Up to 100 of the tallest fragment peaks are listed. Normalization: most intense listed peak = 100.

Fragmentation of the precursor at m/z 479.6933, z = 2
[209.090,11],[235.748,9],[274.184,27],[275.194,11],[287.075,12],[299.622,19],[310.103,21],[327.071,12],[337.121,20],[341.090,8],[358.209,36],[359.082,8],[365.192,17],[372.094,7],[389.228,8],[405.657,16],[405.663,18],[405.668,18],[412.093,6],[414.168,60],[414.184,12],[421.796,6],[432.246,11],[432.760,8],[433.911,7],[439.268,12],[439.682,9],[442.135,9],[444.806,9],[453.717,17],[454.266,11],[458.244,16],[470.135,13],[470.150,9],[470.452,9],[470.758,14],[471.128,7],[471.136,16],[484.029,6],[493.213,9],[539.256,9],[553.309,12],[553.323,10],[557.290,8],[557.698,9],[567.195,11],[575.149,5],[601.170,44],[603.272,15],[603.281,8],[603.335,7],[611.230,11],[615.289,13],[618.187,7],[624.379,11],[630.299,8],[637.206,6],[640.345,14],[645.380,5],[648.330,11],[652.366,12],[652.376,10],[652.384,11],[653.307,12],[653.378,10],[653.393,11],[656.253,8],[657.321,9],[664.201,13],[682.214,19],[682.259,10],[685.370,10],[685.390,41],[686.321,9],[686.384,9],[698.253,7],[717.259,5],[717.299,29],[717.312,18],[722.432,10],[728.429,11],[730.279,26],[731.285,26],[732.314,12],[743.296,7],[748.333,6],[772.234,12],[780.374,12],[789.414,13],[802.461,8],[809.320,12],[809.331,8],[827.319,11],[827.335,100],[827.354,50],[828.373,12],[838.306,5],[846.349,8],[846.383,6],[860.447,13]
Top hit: MPY(+79.97)EPNK - 80%
Observed mass: 957.372 Da
Explained peaks: 358.209 [y3] | 730.279 [y5] | 827.335 [y6] | 414.168 [y6²⁺] | 601.170 [b4] | 809.320 [y6-H2O] | 405.657 [y6-NH3²⁺] | 470.135 [internal PY(+79.97)E]

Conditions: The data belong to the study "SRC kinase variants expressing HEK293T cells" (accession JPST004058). Sample species: Homo sapiens. Sample conditions: strain: HEK293T; material: cell lysate; extract: TiO2 phosphopeptide enrichment. The sample was digested using trypsin.